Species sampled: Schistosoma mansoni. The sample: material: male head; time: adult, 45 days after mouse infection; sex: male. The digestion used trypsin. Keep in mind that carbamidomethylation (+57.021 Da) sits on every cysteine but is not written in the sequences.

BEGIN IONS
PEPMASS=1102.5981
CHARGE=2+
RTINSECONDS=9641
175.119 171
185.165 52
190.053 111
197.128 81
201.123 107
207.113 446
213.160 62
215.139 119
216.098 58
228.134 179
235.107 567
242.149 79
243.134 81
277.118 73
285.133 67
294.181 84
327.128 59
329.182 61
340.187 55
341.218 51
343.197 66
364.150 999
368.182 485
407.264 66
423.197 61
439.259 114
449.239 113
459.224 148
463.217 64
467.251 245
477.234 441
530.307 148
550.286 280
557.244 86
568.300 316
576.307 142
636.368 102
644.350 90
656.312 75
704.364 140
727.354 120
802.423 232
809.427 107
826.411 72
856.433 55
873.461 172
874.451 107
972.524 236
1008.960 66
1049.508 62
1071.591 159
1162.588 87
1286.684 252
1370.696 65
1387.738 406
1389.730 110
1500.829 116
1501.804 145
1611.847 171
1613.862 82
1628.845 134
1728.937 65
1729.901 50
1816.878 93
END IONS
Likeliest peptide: SFEIVQITSQVVAGTNHFVK 90%
PTMs: none
Formula: C100H158N26O30
Theoretical neutral mass: 2203.1637 Da
Error: +8.1 ppm
Matched intensity: 63%
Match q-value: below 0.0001
Order taken from the database: S1-F2, S9-Q10, G14-T15, H17-K20
Identified fragments: 530.307 (y4), 644.350 (y5 +N), 802.423 (y7 +GT), 873.461 (y8 +A), 972.524 (y9 +V), 1071.591 (y10 +V), 1286.684 (y12 +SQ), 1387.738 (y13 +T), 1500.829 (y14 +I), 1628.845 (y15 +Q), 235.107 (b2 +SF), 364.150 (b3 +E), 477.234 (b4 +I), 576.307 (b5 +V), 704.364 (b6 +Q), 856.433 (y8-NH3), 1370.696 (y13-NH3), 1611.847 (y15-NH3), 459.224 (b4-H2O), 207.113 (a2), 449.239 (a4), 185.165 (internal IV-CO), 197.128 (internal IT-H2O), 213.160 (internal IV), 215.139 (internal IT), 216.098 (internal SQ), 228.134 (internal VQ), 242.149 (internal QI), 243.134 (internal EI), 277.118 (internal FE), 285.133 (internal HF), 329.182 (internal VAGT), 341.218 (internal IVQ), 343.197 (internal QIT)